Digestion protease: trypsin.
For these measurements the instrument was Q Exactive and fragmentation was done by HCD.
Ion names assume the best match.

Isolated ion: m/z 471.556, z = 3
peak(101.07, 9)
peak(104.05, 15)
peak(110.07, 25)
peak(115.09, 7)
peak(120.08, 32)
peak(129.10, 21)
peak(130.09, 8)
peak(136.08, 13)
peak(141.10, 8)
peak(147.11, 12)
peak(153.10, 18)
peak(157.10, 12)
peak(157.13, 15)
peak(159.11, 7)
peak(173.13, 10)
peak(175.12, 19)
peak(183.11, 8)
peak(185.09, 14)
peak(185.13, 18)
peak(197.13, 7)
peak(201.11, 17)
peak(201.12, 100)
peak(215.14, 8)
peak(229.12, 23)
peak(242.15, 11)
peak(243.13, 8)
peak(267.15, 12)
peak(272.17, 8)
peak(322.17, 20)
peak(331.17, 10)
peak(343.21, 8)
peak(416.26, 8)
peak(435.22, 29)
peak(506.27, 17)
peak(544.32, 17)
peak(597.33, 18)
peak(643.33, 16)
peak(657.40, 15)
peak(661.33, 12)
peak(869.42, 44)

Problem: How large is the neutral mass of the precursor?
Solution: Mass (neutral) 1411.646 Da, computed as (m/z − 1.00728) × 3.

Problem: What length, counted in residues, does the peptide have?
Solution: The peptide has 12 residues.

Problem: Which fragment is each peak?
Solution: 104.05 = Imm-M | 110.07 = Imm-H | 136.08 = Imm-Y | 157.10 = int(SP-CO) | 175.12 = y_1+ | 185.09 = int(SP) | 201.12 = a_2+ | 229.12 = b_2+ | 272.17 = y_2+ | 322.17 = y_5++ | 343.21 = y_3+ | 435.22 = y_7++ | 506.27 = y_4+ | 643.33 = y_5+ | 869.42 = y_7+

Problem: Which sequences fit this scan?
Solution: DLSPMPEHYAPR
Confidence: 0.90

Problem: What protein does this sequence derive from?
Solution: Fl(2)d-associated complex component (Flacc, Q9VWN4), residues 420 to 431.